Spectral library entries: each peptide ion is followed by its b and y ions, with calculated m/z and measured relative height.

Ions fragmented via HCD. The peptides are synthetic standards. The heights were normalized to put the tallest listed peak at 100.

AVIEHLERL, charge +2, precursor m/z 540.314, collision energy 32
[
796.431;100 (y6)
667.389;77 (y5)
909.515;74 (y7)
334.198;59 (y5^2+)
455.261;53 (y7^2+)
530.330;40 (y4)
171.113;39 (b2)
398.719;29 (y6^2+)
417.246;21 (y3)
504.795;15 (y8^2+)
284.197;14 (b3)
288.203;11 (y2)
474.767;6 (b8^2+)
550.298;5 (b5)
413.239;3 (b4)
663.382;3 (b6)
132.102;3 (y1)
1008.584;2 (y8)
792.425;2 (b7)
]

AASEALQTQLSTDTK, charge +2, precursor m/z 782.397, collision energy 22
[
893.457;100 (y8)
1021.516;93 (y9)
551.267;56 (y5)
1134.600;53 (y10)
1205.637;48 (y11)
543.277;46 (b6)
664.351;40 (y6)
711.360;36 (y13^2+)
792.410;35 (y7)
464.235;33 (y4)
430.193;31 (b5)
671.336;25 (b7)
147.113;24 (y1)
359.156;23 (b4)
603.322;18 (y11^2+)
]

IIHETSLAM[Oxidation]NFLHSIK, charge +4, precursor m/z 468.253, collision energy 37
[
147.113;100 (y1)
484.288;77 (y4)
364.234;73 (b3)
347.229;67 (y3)
858.483;64 (y7)
597.372;57 (y5)
681.357;50 (b6)
493.277;42 (b4)
744.440;37 (y6)
503.263;30 (y8^2+)
538.781;28 (y9^2+)
594.325;26 (b5)
260.197;19 (y2)
429.745;8 (y7^2+)
794.441;6 (b7)
595.324;6 (y10^2+)
]

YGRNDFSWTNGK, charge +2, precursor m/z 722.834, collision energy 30
[
204.134;100 (y2)
606.263;88 (b5)
1026.443;87 (b8)
318.177;80 (y3)
419.225;71 (y4)
840.363;67 (b7)
1127.490;61 (b9)
1241.533;59 (b10)
753.331;42 (b6)
147.113;42 (y1)
1298.555;35 (b11)
839.405;34 (y7)
692.336;28 (y6)
605.304;11 (y5)
1068.474;8 (y9)
491.236;7 (b4)
641.302;7 (y11^2+)
377.193;6 (b3)
649.781;6 (b11^2+)
612.791;6 (y10^2+)
513.725;6 (b8^2+)
]

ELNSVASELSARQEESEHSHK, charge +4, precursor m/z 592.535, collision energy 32
[
912.927;100 (y16^2+)
877.409;77 (y15^2+)
712.829;75 (y12^2+)
769.371;71 (y13^2+)
608.954;50 (y16^3+)
833.893;39 (y14^2+)
585.275;29 (y15^3+)
962.461;17 (y17^2+)
669.313;17 (y11^2+)
243.134;17 (b2)
508.263;15 (y4)
371.204;10 (y3)
724.337;10 (y6)
284.172;10 (y2)
147.113;9 (y1)
513.250;8 (y13^3+)
556.264;7 (y14^3+)
427.194;6 (y7^2+)
641.977;5 (y17^3+)
853.380;5 (y7)
1005.977;5 (y18^2+)
444.209;4 (b4)
357.177;4 (b3)
633.795;4 (y10^2+)
637.305;4 (y5)
362.672;3 (y6^2+)
695.322;3 (b19^3+)
670.987;3 (y18^3+)
254.635;3 (y4^2+)
982.422;2 (y8)
242.117;2 (y6^3+)
543.277;2 (b5)
830.389;2 (b8)
475.555;1 (y12^3+)
]

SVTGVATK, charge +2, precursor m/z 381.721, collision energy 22
[
576.335;100 (y6)
187.108;30 (b2)
475.287;10 (y5)
288.671;4 (y6^2+)
319.198;4 (y3)
248.160;3 (y2)
147.113;3 (y1)
288.155;3 (b3)
418.266;2 (y4)
338.205;1 (y7^2+)
515.282;1 (b6)
675.404;1 (y7)
345.177;1 (b4)
444.245;1 (b5)
616.330;1 (b7)
]

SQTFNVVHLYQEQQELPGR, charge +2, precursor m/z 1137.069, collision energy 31
[
1497.745;100 (y12)
1247.601;86 (y10)
1360.686;67 (y11)
329.193;67 (y3)
1596.813;46 (y13)
913.453;38 (b8)
677.325;35 (b6)
1084.538;33 (y9)
1026.537;31 (b9)
442.277;28 (y4)
749.376;26 (y12^2+)
1029.524;23 (y17^2+)
827.437;20 (y7)
956.480;17 (y8)
216.098;16 (b2)
905.466;15 (y15^2+)
979.000;14 (y16^2+)
776.394;14 (b7)
317.146;14 (b3)
1189.600;13 (b10)
578.257;12 (b5)
798.910;10 (y13^2+)
571.320;9 (y5)
699.378;9 (y6)
1695.881;7 (y14)
175.119;6 (y1)
848.444;6 (y14^2+)
1317.659;6 (b11)
1944.945;5 (b16)
1446.701;5 (b12)
1831.861;4 (b15)
464.214;4 (b4)
1574.760;3 (b13)
232.140;3 (y2)
1809.924;3 (y15)
1702.818;2 (b14)
1956.993;1 (y16)
851.913;1 (b14^2+)
]

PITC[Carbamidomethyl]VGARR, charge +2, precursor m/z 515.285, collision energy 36
[
175.119;100 (y1)
211.144;52 (b2)
410.216;51 (y7^2+)
819.425;42 (y7)
855.451;25 (b8)
466.758;24 (y8^2+)
699.349;24 (b7)
459.279;20 (y4)
932.509;20 (y8)
312.192;20 (b3)
718.378;18 (y6)
]

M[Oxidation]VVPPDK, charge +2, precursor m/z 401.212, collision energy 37
[
456.245;100 (y4)
359.193;54 (y3)
147.113;21 (y1)
247.111;19 (b2)
262.140;16 (y2)
346.180;11 (b3)
555.314;6 (y5)
228.626;3 (y4^2+)
]

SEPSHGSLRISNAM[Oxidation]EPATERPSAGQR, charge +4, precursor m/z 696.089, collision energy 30
[
855.758;100 (y24^3+)
748.710;66 (y21^3+)
217.082;34 (b2)
794.396;29 (y22^3+)
823.407;27 (y23^3+)
585.305;27 (y11^2+)
633.315;10 (b12^2+)
615.321;9 (y6)
827.059;7 (b24^3+)
729.703;7 (y20^3+)
723.344;7 (y13^2+)
806.873;5 (b15^2+)
175.119;5 (y1)
386.215;5 (y7^2+)
649.826;4 (y12^2+)
538.226;4 (b5)
700.692;4 (y19^3+)
758.862;2 (y14^2+)
668.834;2 (b13^2+)
314.135;2 (b3)
815.884;2 (y15^2+)
576.294;1 (b11^2+)
390.539;1 (y11^3+)
]

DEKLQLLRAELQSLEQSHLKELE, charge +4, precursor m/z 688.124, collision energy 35
[
148.060;100 (y1)
655.377;48 (b11^2+)
261.145;48 (y2)
486.256;30 (b4)
793.108;25 (y20^3+)
762.923;24 (b13^2+)
245.077;22 (b2)
755.413;22 (y19^3+)
518.282;22 (y4)
384.716;20 (y6^2+)
598.835;20 (b10^2+)
719.407;19 (b12^2+)
631.366;17 (y5)
787.436;17 (b20^3+)
830.450;16 (b21^3+)
373.172;15 (b3)
428.232;14 (y7^2+)
707.043;11 (b18^3+)
768.425;11 (y6)
835.806;11 (y21^3+)
855.457;10 (y7)
712.727;10 (y18^3+)
614.314;9 (b5)
492.261;9 (y8^2+)
819.465;9 (b14^2+)
883.986;7 (b15^2+)
556.783;7 (y9^2+)
498.795;6 (b8^2+)
656.841;6 (y11^2+)
675.032;5 (y17^3+)
637.337;5 (y16^3+)
479.940;5 (b12^3+)
390.187;5 (y3)
613.325;4 (y10^2+)
983.516;4 (y8)
727.398;4 (b6)
868.145;4 (b22^3+)
508.951;4 (b13^3+)
777.412;3 (y13^2+)
720.870;3 (y12^2+)
534.314;3 (b9^2+)
991.531;3 (b17^2+)
1068.587;2 (y18^2+)
948.015;2 (b16^2+)
661.357;2 (b17^3+)
1112.558;2 (y9)
840.483;2 (b7)
1116.603;1 (b19^2+)
589.660;1 (b15^3+)
877.452;1 (y15^2+)
1012.045;1 (y17^2+)
437.254;1 (b11^3+)
307.661;1 (b5^2+)
399.559;1 (b10^3+)
546.646;1 (b14^3+)
364.203;1 (b6^2+)
]

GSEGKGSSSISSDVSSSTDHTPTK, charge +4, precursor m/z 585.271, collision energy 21
[
724.829;100 (y14^2+)
681.313;36 (y13^2+)
777.337;26 (b9)
637.797;21 (y12^2+)
732.008;20 (y22^3+)
580.283;19 (y11^2+)
530.749;11 (y10^2+)
688.994;11 (y21^3+)
483.555;10 (y14^3+)
890.421;10 (b10)
521.250;9 (y15^3+)
781.371;7 (y15^2+)
489.230;6 (b11^2+)
389.172;6 (b9^2+)
145.061;6 (b2)
579.271;5 (y17^3+)
454.544;5 (y13^3+)
445.714;4 (b10^2+)
302.140;3 (b7^2+)
147.113;2 (y1)
]

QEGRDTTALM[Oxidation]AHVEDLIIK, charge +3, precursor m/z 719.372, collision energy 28
[
948.960;100 (b17^2+)
892.418;81 (b16^2+)
147.113;75 (y1)
835.876;71 (b15^2+)
260.197;64 (y2)
486.365;35 (y4)
1005.502;28 (b18^2+)
664.307;14 (b12^2+)
1190.547;14 (b11)
730.435;14 (y6)
829.503;13 (y7)
483.785;13 (y8^2+)
713.841;13 (b13^2+)
778.362;12 (b14^2+)
972.474;11 (b9)
592.821;11 (y10^2+)
560.259;10 (b10^2+)
859.390;9 (b8)
]